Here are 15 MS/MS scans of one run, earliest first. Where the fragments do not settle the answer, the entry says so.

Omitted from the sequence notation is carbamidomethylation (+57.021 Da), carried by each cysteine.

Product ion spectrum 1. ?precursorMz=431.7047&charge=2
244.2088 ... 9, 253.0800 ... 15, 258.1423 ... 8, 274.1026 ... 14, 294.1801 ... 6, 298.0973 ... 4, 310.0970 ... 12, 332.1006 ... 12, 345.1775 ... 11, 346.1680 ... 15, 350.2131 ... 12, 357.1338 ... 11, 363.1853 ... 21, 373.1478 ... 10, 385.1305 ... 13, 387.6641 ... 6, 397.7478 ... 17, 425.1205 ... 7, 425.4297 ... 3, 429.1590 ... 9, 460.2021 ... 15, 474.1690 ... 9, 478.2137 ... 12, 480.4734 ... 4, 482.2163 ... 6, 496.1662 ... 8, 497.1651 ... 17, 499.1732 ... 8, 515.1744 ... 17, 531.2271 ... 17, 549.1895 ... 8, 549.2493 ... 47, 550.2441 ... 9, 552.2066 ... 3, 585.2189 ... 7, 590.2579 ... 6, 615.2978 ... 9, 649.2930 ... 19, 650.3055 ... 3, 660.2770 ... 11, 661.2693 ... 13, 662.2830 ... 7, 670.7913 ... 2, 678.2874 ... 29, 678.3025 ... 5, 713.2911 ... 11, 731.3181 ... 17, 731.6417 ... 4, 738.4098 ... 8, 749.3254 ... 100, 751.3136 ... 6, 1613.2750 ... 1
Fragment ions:
y2-H2O	258.1423
internal-ADS	274.1026
y3-H2O	345.1775
y3	363.1853
y4-H2O	460.2021
y4	478.2137
b5-H2O	482.2163
y5	549.2493
y6-H2O	660.2770
y6-NH3	661.2693
y6	678.2874
y7-H2O	731.3181
y7	749.3254
Likeliest peptide: LAEADSEK - very likely, 95%
Molecular formula: C35H59N9O16
Bonds covered: 5 of 7

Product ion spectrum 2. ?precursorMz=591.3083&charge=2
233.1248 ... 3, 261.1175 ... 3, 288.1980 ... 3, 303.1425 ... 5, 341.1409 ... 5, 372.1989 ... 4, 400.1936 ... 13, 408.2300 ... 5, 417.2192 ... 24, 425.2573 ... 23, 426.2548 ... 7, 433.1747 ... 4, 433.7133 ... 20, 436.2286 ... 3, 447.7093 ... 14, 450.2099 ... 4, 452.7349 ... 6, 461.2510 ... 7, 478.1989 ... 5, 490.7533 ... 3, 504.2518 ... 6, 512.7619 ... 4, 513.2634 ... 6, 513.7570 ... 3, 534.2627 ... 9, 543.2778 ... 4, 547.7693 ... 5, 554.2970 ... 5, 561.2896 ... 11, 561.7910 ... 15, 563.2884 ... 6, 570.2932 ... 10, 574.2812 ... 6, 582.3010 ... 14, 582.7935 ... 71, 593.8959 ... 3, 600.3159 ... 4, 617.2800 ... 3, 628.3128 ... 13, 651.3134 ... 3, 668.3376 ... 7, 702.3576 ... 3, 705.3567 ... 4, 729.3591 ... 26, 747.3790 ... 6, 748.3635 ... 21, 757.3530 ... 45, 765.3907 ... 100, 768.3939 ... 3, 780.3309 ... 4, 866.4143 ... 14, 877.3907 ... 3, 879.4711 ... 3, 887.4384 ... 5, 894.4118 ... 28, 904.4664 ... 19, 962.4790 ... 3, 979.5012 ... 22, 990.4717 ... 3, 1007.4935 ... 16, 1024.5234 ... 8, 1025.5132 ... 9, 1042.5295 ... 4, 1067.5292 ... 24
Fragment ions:
y2	288.1980
y3-NH3	408.2300
y3	425.2573
b7²⁺	447.7093
b8²⁺	504.2518
y8²⁺	513.2634
y4	554.2970
parent-H2O²⁺	582.3010
parent-NH3²⁺	582.7935
a5	600.3159
b5	628.3128
y5-H2O	651.3134
a6	729.3591
b6	757.3530
a7	866.4143
b7-NH3	877.3907
b7	894.4118
a8	979.5012
b8-NH3	990.4717
b8	1007.4935
y8	1025.5132
Likeliest peptide: RKPMDEHLR - toss-up, 60%

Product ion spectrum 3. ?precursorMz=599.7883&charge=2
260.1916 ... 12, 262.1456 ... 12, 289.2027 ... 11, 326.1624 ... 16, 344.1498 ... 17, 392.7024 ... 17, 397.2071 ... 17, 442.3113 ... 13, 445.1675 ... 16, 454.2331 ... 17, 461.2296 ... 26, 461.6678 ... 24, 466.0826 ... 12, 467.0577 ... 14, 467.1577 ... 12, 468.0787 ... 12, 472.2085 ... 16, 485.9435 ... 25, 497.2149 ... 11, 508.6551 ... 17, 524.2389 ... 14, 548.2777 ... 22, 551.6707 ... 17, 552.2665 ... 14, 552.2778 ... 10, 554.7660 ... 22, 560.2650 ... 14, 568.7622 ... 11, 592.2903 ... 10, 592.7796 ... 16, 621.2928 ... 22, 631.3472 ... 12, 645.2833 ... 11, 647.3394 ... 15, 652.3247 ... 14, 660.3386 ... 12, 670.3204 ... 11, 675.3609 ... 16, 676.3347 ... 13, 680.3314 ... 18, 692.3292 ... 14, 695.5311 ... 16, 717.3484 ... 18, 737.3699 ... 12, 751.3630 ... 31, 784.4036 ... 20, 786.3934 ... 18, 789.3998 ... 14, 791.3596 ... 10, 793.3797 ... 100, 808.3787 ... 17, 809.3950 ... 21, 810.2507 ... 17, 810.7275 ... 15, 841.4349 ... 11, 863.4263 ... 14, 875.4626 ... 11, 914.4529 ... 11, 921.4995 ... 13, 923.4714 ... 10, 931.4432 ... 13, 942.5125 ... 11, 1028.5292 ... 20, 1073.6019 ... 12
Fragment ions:
y4	524.2389
y5	621.2928
y6	692.3292
y7	793.3797
Likeliest peptide: NYKTAPFDSR - likely, 75%

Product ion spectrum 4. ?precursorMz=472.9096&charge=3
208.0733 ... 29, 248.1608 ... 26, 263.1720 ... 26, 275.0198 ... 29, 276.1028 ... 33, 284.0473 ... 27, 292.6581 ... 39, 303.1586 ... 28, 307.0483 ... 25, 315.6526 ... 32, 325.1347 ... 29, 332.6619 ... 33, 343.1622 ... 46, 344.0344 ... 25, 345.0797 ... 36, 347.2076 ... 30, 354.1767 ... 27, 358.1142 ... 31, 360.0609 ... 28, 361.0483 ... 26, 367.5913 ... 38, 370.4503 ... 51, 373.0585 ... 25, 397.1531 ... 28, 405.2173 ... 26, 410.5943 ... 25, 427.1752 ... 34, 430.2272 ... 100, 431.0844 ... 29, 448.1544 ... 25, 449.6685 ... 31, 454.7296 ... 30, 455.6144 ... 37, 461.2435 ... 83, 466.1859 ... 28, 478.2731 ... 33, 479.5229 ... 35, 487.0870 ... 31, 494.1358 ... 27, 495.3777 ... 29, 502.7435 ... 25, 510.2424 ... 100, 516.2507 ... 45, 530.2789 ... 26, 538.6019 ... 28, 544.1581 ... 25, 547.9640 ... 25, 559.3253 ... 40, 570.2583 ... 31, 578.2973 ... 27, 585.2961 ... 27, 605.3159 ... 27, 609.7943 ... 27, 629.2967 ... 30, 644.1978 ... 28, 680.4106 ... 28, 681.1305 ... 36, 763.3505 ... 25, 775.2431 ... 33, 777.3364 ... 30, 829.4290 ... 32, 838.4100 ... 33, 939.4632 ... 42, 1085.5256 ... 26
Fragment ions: none
Likeliest peptide: no confident match

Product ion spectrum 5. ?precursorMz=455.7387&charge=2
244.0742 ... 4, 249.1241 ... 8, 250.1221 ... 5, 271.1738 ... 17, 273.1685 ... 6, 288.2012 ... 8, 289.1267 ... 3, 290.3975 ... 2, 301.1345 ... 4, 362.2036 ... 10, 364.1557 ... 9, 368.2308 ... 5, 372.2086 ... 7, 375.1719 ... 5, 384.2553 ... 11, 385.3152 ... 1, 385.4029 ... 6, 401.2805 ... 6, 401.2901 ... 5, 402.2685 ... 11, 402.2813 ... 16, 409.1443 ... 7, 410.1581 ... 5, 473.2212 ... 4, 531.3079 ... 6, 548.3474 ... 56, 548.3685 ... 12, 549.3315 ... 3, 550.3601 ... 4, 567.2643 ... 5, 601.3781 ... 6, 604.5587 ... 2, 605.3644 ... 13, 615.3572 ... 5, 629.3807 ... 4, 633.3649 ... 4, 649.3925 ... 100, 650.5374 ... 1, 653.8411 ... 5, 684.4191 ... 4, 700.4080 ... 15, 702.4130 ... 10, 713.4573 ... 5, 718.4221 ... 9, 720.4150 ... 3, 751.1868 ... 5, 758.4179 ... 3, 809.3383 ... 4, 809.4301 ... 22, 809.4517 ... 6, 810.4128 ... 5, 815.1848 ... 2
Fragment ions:
b2-H2O	244.0742
internal-TF	249.1241
y2-NH3	271.1738
y2	288.2012
internal-TFI	362.2036
y3-NH3	384.2553
y3	401.2901
y4	548.3474
y5	649.3925
y6	809.4301
Likeliest peptide: TCTFILR - very likely, 90%
Molecular formula: C40H67N11O11S
Bonds covered: 5 of 6

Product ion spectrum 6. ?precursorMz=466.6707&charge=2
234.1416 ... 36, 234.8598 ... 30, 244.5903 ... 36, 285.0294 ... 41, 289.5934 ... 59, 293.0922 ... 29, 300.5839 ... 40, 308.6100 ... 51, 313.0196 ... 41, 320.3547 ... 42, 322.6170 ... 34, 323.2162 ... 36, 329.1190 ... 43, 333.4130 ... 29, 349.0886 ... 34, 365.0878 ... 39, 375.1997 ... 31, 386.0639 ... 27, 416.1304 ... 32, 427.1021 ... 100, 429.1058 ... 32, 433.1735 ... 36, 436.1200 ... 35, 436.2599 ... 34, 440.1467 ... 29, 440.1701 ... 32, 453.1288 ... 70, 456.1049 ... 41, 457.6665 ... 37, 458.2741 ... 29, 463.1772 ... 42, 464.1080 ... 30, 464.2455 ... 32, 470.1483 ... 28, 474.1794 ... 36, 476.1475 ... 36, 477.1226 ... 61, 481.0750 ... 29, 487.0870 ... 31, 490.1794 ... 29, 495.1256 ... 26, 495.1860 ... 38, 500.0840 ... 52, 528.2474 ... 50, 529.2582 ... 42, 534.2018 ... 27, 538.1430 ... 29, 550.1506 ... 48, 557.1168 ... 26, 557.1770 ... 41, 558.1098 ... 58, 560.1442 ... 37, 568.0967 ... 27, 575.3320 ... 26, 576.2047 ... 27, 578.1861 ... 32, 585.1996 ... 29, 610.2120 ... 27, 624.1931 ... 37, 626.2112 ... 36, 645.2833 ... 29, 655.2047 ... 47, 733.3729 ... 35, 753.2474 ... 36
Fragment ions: none
Likeliest peptide: unidentified

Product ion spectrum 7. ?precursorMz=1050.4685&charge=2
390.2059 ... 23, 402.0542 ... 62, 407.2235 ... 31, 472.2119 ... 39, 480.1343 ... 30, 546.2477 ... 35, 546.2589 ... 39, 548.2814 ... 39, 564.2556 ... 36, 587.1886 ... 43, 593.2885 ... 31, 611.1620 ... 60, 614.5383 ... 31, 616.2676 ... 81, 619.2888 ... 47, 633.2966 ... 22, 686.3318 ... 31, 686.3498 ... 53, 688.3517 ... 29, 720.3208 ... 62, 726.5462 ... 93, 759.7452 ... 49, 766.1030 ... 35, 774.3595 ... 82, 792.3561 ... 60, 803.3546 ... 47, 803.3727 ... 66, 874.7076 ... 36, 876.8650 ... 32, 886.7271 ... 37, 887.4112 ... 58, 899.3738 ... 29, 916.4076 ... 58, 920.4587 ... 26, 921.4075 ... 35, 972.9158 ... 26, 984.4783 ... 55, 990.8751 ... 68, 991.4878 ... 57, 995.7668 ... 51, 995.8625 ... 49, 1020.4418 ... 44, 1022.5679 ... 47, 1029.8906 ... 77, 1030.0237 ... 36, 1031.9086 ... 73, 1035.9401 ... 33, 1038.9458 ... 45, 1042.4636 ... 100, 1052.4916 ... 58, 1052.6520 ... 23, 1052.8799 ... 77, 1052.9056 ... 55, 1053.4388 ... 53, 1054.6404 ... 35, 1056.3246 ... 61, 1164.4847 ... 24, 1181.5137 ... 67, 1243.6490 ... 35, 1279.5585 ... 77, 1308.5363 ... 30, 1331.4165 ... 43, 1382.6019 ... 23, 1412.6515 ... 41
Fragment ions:
y5-NH3	546.2477
b5	546.2589
b6-NH3	616.2676
b6	633.2966
b7	720.3208
b8-H2O	803.3727
b9	920.4587
y8	921.4075
y11	1279.5585
Likeliest peptide: GVNFQSSTVCVQETSEAEK - toss-up, 55%

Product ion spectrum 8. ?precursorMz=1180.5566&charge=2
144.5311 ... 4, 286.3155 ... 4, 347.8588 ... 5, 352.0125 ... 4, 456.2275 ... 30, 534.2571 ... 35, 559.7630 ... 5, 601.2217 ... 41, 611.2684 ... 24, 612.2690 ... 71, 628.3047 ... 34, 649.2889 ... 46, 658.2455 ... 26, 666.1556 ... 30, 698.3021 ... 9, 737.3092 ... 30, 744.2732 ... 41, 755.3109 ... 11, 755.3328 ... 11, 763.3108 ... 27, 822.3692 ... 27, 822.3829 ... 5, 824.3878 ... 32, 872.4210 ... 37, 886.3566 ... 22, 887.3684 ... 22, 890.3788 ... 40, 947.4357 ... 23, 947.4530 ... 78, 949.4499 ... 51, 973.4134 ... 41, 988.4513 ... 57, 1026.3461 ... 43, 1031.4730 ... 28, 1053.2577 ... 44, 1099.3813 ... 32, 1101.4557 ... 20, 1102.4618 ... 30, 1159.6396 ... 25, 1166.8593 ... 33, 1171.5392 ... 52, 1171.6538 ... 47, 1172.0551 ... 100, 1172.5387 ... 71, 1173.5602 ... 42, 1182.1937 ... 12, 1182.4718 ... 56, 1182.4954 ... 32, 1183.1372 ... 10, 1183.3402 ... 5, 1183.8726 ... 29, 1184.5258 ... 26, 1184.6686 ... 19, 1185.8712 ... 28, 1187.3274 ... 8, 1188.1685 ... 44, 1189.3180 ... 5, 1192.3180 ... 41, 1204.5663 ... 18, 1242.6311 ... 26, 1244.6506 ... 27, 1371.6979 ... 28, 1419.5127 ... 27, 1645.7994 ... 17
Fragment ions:
y5	534.2571
b6-NH3	611.2684
b6	628.3047
y6	649.2889
b7-NH3	698.3021
b8-NH3	755.3328
y8-H2O	872.4210
y9	947.4530
b10-NH3	973.4134
b11-NH3	1101.4557
parent-NH3²⁺	1172.0551
y12	1242.6311
y16	1645.7994
Likeliest peptide: QVGTNQSGMSQPVVGQLDSQSGR - very likely, 90%
Molecular formula: C94H158N32O37S
Bonds covered: 6 of 22

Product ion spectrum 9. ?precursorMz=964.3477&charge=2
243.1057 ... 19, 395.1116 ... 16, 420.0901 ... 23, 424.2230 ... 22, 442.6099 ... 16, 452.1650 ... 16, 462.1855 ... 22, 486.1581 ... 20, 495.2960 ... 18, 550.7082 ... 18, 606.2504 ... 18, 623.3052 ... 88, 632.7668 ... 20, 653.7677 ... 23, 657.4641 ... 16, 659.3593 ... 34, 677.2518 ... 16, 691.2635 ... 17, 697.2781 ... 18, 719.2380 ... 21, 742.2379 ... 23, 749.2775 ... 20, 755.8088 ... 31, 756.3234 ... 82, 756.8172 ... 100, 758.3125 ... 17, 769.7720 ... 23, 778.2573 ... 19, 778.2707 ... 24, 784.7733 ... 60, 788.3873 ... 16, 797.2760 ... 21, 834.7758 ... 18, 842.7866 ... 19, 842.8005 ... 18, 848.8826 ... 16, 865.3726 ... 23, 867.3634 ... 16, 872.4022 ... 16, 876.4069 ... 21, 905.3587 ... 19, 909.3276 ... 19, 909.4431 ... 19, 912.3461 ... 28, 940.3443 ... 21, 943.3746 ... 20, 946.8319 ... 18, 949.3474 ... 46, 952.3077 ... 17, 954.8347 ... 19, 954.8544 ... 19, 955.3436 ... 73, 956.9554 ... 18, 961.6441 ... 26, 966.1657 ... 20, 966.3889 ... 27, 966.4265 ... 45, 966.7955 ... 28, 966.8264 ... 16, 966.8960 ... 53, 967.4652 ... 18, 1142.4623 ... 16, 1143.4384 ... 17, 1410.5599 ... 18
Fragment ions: none
Likeliest peptide: unknown

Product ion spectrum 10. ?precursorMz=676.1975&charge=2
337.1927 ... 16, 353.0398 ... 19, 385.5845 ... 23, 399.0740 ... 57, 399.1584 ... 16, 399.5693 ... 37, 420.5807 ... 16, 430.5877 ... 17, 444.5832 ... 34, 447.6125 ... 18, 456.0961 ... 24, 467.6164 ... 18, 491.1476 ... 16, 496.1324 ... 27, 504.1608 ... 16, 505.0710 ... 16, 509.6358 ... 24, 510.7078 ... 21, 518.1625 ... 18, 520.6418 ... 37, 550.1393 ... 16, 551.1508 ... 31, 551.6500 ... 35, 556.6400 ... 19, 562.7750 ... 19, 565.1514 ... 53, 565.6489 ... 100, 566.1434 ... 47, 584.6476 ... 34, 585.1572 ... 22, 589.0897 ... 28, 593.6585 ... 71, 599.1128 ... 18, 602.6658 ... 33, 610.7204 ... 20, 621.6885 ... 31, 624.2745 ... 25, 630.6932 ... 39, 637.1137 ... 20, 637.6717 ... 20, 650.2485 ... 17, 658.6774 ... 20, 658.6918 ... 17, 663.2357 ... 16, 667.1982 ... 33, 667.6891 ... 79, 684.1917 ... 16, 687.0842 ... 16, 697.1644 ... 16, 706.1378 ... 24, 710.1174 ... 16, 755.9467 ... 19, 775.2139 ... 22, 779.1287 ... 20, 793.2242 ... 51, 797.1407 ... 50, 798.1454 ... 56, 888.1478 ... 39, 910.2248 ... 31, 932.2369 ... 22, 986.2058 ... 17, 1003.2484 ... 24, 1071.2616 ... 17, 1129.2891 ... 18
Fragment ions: none
Likeliest peptide: unidentified

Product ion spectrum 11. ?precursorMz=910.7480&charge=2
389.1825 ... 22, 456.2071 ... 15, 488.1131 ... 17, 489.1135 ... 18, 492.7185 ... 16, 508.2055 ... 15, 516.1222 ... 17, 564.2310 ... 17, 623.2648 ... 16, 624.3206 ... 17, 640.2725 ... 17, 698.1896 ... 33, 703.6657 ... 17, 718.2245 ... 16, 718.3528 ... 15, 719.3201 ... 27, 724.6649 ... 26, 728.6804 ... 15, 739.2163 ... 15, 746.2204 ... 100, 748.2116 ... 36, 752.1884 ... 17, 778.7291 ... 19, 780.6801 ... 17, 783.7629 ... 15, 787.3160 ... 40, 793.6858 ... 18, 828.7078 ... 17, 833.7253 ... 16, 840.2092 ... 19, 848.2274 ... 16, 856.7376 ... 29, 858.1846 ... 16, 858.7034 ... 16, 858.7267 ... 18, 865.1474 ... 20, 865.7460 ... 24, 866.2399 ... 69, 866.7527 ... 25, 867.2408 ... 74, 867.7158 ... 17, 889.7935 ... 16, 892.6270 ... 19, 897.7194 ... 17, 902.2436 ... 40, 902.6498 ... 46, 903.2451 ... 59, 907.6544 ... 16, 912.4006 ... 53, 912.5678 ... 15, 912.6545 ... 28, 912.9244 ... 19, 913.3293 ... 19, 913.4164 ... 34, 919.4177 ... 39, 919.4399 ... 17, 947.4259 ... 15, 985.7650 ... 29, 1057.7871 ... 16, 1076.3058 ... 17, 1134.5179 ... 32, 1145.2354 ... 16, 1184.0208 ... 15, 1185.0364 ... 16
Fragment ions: none
Likeliest peptide: no confident match

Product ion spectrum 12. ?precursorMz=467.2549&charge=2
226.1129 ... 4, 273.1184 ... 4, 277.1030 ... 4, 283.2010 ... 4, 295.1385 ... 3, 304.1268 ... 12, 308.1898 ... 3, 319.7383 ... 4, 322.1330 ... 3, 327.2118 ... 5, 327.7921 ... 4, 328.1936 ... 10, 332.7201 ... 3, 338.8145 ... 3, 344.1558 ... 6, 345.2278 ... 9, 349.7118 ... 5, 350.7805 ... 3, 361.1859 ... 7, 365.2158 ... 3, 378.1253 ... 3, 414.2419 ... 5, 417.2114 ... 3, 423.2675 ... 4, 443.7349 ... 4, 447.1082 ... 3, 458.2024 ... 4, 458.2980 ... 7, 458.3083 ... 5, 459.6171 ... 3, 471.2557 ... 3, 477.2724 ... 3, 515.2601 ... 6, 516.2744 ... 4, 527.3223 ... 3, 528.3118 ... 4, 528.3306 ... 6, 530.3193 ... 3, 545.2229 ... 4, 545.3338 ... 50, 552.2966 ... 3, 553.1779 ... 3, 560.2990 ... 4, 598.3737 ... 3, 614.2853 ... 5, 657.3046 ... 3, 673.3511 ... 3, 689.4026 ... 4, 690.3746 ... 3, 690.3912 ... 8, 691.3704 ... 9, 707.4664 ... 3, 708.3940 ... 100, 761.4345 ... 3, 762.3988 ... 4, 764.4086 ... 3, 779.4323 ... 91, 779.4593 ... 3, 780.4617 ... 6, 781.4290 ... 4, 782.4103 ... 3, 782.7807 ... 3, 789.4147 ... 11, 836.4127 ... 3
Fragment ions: none
Likeliest peptide: no confident match

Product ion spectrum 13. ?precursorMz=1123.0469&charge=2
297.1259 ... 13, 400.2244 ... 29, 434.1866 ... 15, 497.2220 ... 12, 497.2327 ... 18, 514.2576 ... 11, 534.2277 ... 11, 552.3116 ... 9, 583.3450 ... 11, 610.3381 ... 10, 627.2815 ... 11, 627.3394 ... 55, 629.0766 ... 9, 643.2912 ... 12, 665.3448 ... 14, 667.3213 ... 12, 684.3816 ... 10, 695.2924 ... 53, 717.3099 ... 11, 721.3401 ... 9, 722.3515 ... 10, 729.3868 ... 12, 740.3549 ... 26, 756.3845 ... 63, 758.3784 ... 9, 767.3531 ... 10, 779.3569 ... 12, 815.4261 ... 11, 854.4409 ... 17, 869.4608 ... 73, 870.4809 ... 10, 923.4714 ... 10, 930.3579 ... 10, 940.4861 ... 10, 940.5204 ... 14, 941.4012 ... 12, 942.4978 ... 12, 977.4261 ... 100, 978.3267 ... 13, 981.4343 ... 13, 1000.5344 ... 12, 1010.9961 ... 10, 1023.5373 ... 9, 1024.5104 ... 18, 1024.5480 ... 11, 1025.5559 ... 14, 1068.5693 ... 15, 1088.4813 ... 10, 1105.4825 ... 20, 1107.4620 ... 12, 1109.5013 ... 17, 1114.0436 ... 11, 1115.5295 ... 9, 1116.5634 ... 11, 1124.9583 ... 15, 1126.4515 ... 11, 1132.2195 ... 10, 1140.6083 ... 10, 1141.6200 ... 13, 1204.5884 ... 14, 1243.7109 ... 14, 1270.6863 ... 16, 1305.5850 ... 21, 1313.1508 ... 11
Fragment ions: none
Likeliest peptide: no reliable match

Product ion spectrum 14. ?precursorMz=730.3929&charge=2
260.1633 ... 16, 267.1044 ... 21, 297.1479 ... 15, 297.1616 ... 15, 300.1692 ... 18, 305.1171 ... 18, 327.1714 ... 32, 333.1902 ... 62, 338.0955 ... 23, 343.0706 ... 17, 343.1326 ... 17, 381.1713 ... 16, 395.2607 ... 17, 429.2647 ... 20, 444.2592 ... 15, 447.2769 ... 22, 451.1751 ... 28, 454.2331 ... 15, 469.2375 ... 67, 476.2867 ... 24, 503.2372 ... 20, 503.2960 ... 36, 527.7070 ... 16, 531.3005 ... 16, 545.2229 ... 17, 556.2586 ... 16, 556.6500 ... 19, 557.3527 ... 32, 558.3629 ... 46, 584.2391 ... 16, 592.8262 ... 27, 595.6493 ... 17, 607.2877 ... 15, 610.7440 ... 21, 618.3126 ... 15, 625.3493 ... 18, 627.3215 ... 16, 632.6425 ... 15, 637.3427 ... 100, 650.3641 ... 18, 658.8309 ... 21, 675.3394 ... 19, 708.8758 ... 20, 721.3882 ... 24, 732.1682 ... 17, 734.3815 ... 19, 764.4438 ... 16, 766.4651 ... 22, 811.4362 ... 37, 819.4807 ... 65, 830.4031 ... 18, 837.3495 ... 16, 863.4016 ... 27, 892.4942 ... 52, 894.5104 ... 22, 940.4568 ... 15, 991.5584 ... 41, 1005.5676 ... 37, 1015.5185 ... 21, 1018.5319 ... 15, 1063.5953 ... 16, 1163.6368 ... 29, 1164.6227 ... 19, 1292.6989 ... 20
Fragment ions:
b3	297.1616
y2	333.1902
b4-NH3	381.1713
b5	469.2375
y4	503.2960
y11-H2O²⁺	637.3427
y5	650.3641
parent-H2O²⁺	721.3882
y7	892.4942
y8	991.5584
y10	1163.6368
Likeliest peptide: PAQTAVELFGLWK - long shot, 30%; or GKDPAPAQPPPTRK - long shot, 10%
Different peptides fit this precursor.

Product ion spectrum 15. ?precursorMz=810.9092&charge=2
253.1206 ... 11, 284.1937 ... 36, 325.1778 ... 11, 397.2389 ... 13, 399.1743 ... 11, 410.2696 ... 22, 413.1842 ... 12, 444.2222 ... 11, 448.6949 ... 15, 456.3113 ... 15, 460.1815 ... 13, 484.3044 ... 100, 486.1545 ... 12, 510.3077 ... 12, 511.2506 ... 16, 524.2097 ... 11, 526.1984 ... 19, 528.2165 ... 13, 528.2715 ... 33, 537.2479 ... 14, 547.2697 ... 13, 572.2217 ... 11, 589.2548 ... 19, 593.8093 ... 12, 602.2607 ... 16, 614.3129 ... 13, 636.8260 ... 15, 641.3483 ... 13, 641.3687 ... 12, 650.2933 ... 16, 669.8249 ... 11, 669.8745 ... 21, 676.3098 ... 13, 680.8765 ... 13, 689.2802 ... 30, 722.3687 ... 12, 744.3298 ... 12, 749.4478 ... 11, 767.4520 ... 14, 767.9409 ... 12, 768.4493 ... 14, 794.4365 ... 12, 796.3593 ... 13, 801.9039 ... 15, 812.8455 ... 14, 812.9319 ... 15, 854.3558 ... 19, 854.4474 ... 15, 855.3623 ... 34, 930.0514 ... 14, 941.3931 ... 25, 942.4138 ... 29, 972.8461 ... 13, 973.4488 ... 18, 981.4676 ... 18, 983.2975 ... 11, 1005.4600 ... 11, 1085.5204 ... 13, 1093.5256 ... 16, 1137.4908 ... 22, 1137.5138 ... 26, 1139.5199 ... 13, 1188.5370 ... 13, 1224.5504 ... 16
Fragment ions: none
Likeliest peptide: none found

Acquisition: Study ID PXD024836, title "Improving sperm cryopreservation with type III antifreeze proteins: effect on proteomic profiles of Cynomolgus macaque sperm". Sample conditions: organism: Macaca fascicularis; material: sperm. Proteins were cut into peptides with trypsin. What were the spectra measured on? timsTOF Pro.